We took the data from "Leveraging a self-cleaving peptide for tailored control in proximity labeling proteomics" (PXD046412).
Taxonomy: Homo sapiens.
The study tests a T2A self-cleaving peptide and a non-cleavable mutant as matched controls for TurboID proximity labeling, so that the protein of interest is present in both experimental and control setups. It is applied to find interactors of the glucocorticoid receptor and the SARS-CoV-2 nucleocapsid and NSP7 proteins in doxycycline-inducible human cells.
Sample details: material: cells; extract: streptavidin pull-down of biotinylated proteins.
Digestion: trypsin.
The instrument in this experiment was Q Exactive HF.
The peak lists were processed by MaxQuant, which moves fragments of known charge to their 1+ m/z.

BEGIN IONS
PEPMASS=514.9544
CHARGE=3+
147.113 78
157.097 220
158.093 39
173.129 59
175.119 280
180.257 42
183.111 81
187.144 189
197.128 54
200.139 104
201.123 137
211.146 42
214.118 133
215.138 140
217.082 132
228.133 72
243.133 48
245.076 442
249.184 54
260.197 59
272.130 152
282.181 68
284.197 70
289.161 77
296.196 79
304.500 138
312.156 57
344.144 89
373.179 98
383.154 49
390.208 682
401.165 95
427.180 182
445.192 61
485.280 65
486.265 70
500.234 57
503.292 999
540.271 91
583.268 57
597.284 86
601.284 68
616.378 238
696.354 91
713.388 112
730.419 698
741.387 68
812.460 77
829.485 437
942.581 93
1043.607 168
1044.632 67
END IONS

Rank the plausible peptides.
* GVDEVTIVNILTNR - 0.99

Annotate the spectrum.
b(2) 157.10
y(1)-NH3 158.09
int. VT-CO 173.13
y(1) 175.12
int. VT-H2O 183.11
int. TI-CO 187.14
int. TI-H2O 197.13
int. NI-CO 200.14
int. VT 201.12
int. VN 214.12
int. TI 215.14
int. DE-CO 217.08
int. NI 228.13
int. DE 245.08
y(2) 289.16
int. VDE 344.14
y(3)-NH3 373.18
b(4)-H2O 383.15
y(3) 390.21
b(4) 401.17
int. DEVT 445.19
y(4)-H2O 485.28
y(4)-NH3 486.27
b(5) 500.23
y(4) 503.29
b(6)-H2O 583.27
b(6) 601.28
y(5) 616.38
b(7)-H2O 696.35
y(6)-NH3 713.39
y(6) 730.42
y(7)-NH3 812.46
y(7) 829.49

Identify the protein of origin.
Annexin A2 (ANXA2, P07355), residues 50 to 63.

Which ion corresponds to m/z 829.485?
The signal at m/z 829.485 is annotated y(7): the last 7 residues (VNILTNR), charge 1+.

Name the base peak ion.
That's y(4) at m/z 503.292, in other words the last 4 residues (LTNR), charge 1+.